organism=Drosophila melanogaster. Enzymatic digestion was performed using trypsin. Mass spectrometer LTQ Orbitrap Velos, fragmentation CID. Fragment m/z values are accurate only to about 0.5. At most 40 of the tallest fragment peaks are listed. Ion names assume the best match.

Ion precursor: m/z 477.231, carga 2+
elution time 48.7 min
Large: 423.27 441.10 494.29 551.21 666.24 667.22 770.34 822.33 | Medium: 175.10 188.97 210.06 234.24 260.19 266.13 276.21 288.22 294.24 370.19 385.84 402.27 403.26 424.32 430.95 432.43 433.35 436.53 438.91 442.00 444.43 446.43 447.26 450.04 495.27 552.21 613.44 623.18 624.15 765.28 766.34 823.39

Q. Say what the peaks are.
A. 175.10 (y1) | 423.27 (y3) | 551.21 (y4) | 666.24 (y5) | 765.28 (y6) | 822.33 (y7) | 188.97 (b2) | 276.21 (y2 or y4++) | 424.32 (y3 isotope) | 552.21 (y4 isotope) | 667.22 (y5 isotope) | 766.34 (y6 isotope) | 823.39 (y7 isotope)

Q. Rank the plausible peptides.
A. MGVDQFTR
Reliability: secure